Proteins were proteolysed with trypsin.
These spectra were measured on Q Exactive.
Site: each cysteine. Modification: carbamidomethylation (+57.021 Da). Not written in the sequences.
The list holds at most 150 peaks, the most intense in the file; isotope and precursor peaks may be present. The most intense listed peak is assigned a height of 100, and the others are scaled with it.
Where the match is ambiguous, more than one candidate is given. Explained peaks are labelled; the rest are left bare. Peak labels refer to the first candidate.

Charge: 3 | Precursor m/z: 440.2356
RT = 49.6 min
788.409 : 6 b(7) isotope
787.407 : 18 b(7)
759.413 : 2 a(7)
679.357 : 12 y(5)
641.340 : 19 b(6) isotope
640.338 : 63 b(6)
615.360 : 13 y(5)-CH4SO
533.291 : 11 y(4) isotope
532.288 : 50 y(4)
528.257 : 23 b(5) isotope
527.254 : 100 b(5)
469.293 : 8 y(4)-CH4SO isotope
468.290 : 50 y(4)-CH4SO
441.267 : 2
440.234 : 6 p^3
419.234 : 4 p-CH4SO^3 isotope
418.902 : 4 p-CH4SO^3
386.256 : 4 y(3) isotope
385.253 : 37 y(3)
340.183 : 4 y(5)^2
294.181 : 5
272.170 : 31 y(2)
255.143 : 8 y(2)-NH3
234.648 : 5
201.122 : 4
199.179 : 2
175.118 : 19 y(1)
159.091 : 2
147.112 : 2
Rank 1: RPTGDLFM(ox)LPR
Certainty: 0.99
PTMs: oxidation on M8 | Error: -1.0 ppm | Bond coverage: 6 of 10 | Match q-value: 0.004